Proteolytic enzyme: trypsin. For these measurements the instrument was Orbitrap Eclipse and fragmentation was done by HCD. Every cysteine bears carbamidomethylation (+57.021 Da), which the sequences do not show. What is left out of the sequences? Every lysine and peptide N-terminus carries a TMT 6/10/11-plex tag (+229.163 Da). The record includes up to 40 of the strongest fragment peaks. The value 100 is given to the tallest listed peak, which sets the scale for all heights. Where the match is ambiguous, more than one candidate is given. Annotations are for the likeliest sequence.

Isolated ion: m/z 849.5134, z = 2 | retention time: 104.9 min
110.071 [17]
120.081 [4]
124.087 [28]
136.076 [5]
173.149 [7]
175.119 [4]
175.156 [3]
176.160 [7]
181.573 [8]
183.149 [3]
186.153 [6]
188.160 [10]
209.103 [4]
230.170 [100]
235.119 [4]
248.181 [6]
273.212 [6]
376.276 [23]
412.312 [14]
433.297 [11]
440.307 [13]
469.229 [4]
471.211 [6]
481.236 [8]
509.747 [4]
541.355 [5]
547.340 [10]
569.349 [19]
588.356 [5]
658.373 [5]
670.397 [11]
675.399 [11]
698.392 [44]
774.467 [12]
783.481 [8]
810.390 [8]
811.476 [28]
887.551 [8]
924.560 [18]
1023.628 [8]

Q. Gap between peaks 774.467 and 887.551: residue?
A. It works out to 113.084, which fits leucine or isoleucine (L/I) (residue mass 113.084).

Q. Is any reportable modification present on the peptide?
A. No, there is none to report.

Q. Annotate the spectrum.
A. 376.28 y1, 433.30 y2, 547.34 y3, 675.40 y4, 774.47 y5, 887.55 y6, 440.31 b2, 569.35 b3, 698.39 b4, 811.48 b5, 924.56 b6, 1023.63 b7, 658.37 y4-NH3, 412.31 a2, 541.36 a3, 670.40 a4, 783.48 a5, 230.17 whole tag

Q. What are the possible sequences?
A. PIEEIIVQNGK, 0.99